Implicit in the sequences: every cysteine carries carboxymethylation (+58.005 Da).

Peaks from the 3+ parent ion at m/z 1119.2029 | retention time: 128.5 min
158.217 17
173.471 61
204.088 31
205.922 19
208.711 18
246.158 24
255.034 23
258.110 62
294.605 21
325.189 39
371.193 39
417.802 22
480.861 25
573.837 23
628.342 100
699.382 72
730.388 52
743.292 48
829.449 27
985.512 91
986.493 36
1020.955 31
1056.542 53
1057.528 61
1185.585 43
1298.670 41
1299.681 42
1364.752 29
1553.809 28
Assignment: EAGGDEIDWGDDATALQITVLEAGTQAPEGVAR
Probability correct: 90%
Other contenders: n/a
Chemical formula: C142H223N39O55
Theoretical neutral mass: 3354.5852 Da
Error: +0.5 ppm
Intensity explained: 48%
Bond coverage: 8 of 32
Observed mass: 3354.587 Da
Order not fixed by the main ion series: E1-G3, G4-V20, G24-Q26, P28-V31, A32-R33
Interpreted peaks: y(6) 628.34 | y(10) 985.51 | y(7) 699.38 | b(3) 258.11 | y(11) 1056.54 | y(12) 1185.59 | y(13) isotope 1299.68 | y(13) 1298.67 | internal LEAG 371.19 | y(2) 246.16

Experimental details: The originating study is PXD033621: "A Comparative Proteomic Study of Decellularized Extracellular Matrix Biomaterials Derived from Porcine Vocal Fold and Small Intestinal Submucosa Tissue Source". The sample was taken from Sus scrofa. The sample: material: vocal fold; treatment: decellularized. Protease: trypsin. Mass spectrometer used: Orbitrap Fusion.